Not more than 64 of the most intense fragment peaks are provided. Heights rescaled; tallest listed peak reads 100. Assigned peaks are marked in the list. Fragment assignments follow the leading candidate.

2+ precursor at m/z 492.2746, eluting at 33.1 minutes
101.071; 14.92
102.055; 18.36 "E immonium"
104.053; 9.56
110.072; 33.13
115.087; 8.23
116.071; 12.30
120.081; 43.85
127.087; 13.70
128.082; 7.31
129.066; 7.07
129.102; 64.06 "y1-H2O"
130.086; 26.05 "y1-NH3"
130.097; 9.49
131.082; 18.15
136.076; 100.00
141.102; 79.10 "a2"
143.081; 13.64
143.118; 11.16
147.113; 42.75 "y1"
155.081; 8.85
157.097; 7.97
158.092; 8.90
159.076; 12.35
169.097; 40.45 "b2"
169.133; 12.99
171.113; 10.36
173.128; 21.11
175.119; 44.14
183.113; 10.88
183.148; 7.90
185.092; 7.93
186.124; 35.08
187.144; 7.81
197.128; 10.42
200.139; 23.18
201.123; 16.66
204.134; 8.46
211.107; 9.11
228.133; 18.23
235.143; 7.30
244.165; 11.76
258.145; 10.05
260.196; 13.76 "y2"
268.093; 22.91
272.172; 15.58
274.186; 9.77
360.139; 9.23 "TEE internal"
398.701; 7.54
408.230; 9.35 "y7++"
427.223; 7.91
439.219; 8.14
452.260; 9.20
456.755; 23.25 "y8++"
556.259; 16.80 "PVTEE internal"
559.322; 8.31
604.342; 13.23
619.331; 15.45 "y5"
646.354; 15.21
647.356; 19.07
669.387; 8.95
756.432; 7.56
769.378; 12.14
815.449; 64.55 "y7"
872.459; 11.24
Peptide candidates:
- APPVTEELK [0.99]
Theoretical neutral mass: 982.5335 Da
Matched intensity: 35%
Bond coverage: 5 of 8
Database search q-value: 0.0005
Source protein: Protein virilizer (vir, Q9W1R5)
Species: Drosophila melanogaster
Neutral mass: 982.535 Da

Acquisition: The sample derives from Drosophila melanogaster. The protease used was trypsin. Instrument used: Q Exactive. Fragmentation used: HCD.